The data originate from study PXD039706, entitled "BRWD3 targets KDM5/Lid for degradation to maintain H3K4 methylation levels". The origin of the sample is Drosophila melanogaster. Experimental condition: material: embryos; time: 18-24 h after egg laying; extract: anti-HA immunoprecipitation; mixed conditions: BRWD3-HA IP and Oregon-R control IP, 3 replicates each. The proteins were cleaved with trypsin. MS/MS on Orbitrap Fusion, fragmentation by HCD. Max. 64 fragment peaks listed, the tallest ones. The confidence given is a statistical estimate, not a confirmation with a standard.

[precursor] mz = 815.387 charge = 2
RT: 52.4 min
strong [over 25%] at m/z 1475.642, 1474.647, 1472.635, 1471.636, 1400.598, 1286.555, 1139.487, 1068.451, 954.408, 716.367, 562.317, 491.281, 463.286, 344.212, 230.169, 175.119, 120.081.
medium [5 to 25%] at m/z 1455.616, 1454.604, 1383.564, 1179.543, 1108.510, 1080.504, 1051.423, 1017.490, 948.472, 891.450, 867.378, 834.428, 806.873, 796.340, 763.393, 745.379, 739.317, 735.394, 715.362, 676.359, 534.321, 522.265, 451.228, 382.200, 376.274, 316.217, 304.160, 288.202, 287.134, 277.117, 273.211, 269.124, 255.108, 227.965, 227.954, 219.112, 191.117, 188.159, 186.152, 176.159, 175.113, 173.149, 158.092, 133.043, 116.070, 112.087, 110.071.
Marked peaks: {"y1": 175.119, "y2": 304.160, "y3": 451.228, "y4": 522.265, "y6": 739.317, "y7": 796.340, "y8": 867.378, "y9": 954.408, "y10": 1068.451, "y11": 1139.487, "y12": 1286.555, "b1": 344.212, "b2": 491.281, "b3": 562.317, "b4": 676.359, "b5": 763.393, "b6": 834.428, "b7": 891.450, "b8": 948.472, "b9": 1108.510, "b10": 1179.543, "y1-NH3": 158.092, "y2-NH3": 287.134, "y10-NH3": 1051.423, "b5-H2O": 745.379, "a1": 316.217, "a2": 463.286, "a3": 534.321, "a5": 735.394, "a9": 1080.504, "precursor-NH3^2+": 806.873, "FA-CO internal": 191.117, "FA internal": 219.112, "FE internal": 277.117, "imm R-NH3": 112.087, "imm F": 120.081, "imm C(cam)": 133.043, "whole tag": 230.169}
Ranking:
1. [+229.1629]-NFANSAGGC[+57.0215]AFER (0.99)
Calculated monoisotopic mass: 1628.7568 Da | Share of listed intensity explained: 66% | Species: Drosophila melanogaster | Neutral mass: 1628.759 Da